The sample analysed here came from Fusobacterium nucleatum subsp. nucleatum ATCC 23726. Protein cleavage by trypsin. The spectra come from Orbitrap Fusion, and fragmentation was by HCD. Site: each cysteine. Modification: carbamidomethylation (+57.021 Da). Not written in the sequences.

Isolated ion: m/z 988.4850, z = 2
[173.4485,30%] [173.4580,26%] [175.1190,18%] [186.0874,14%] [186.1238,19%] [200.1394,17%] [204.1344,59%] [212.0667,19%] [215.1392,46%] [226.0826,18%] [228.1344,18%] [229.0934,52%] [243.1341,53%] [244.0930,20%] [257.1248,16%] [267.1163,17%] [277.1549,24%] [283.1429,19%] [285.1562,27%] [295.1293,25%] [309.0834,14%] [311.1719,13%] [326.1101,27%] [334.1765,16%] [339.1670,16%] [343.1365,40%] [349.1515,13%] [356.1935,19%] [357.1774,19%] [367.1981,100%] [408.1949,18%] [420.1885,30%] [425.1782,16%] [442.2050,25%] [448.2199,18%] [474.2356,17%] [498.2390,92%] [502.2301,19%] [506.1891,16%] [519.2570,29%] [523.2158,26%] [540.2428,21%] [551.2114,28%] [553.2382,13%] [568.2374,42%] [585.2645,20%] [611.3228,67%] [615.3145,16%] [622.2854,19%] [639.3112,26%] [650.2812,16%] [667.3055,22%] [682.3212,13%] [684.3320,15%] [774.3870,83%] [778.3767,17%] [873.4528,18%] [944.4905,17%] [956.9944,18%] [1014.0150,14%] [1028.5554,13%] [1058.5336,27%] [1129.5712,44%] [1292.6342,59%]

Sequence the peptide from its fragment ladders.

The 2+ precursor ion, m/z 988.4850, has neutral mass 1974.955 Da.

The y ladder begins at 19.018 (water plus a proton) and is read from the C-terminus:
y2 204.1344: +185.1166 = a gap, perhaps G + K
y3 367.1981: +163.0637 = Y
y4 498.2390: +131.0409 = M
y5 611.3228: +113.0838 = L/I
y6 774.3870: +163.0642 = Y
y7 873.4528: +99.0658 = V
y8 944.4905: +71.0377 = A
y9 1058.5336: +114.0431 = N
y10 1129.5712: +71.0376 = A
y11 1292.6342: +163.0630 = Y
Last y ion to whole peptide (MH+): 683.33 = unidentified residues

b ions read from the N-terminal end; the starting point is a proton (1.007):
b2 243.1341: +242.1268 = a gap, perhaps E + L/I, or K + N
b3 357.1774: +114.0433 = N
b5 585.2645: +228.0871 = a gap, perhaps M + P, or N + N
b6 684.3320: +99.0675 = V

Result: (242.1268 Da)N(228.0871 Da)VYANAVYLMY(185.1166 Da), incomplete where a mass is shown. Leu and Ile weigh the same, so both are written L.

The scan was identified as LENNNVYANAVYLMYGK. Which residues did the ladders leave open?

LE weighs 242.127, for the gap of 242.1268.
NN weighs 228.086, for the gap of 228.0871.
GK weighs 185.116, for the gap of 185.1166.
Calculated mass 1974.951 Da; observed 1974.955 Da.

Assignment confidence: almost certain, 99%
Fragment assignments: int(AN) (186.09), y2-H2O (186.12), y2 (204.13), a2 (215.14), int(EN-H2O) (226.08), int(NN) (229.09), b2 (243.13), int(EN) (244.09), int(ANA) (257.12), int(YL) (277.15), int(NAV) (285.16), int(VYA) (334.18), b3-H2O (339.17), int(NNN) (343.14), int(YAN) (349.15), int(ANAV) (356.19), b3 (357.18), y3 (367.20), int(YLM) (408.19), int(YANA) (420.19), int(NNNV) (442.21), int(NVYA) (448.22), y4 (498.24), b5-NH3 (568.24), b5 (585.26), y5 (611.32), b6-NH3 (667.31), b6 (684.33), y6 (774.39), y7 (873.45), y8 (944.49), y9 (1058.53), y10 (1129.57), y11 (1292.63)